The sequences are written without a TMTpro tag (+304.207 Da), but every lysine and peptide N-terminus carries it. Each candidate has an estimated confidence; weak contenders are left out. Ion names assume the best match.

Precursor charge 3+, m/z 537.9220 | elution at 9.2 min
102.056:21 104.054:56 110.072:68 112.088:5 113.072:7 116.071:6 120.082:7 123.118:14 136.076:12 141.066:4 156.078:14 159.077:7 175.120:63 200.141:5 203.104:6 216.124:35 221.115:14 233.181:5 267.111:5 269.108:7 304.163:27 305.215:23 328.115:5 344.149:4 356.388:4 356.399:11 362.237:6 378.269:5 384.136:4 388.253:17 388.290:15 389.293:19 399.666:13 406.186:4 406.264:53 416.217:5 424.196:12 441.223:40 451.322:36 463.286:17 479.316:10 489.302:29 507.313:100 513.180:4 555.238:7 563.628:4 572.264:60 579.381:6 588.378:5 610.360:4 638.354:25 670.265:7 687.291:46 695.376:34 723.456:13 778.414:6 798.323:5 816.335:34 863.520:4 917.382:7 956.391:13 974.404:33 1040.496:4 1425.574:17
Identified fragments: 175.120 -> y1, 304.163 -> y2, 441.223 -> y3, 221.115 -> y3^2+, 572.264 -> y4, 687.291 -> y5, 344.149 -> y5^2+, 816.335 -> y6, 917.382 -> y7, 974.404 -> y8, 406.264 -> b1, 507.313 -> b2, 638.354 -> b3, 695.376 -> b4, 1040.496 -> b7, 424.196 -> y3-NH3, 555.238 -> y4-NH3, 670.265 -> y5-NH3, 798.323 -> y6-H2O, 399.666 -> y6-H2O^2+, 956.391 -> y8-H2O, 489.302 -> b2-H2O, 778.414 -> b5-H2O, 378.269 -> a1, 479.316 -> a2, 610.360 -> a3, 141.066 -> internal GT-H2O, 159.077 -> internal GT, 267.111 -> internal HE, 269.108 -> internal MH, 384.136 -> internal DMH, 513.180 -> internal EDMH, 102.056 -> imm E, 104.054 -> imm M, 110.072 -> imm H, 112.088 -> imm R-NH3, 305.215 -> whole tag
Best hit: TTMGTEDMHER
Confidence: almost certain
Alternative assignments: -
Formula: C58[13C]7H107N17[15N]2O24S2; Precursor mass error: +5.5 ppm; Matched intensity: 74%; Neutral mass: 1610.744 Da

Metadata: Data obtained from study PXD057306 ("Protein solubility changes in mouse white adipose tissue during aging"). Sample source (organism): Mus musculus. Sample details: run type: fraction series; material: white adipose tissue; fraction: basic pH reverse phase fraction 12. The peptides result from digestion with trypsin. Instrument used: Q Exactive HF. Fragmentation used: HCD.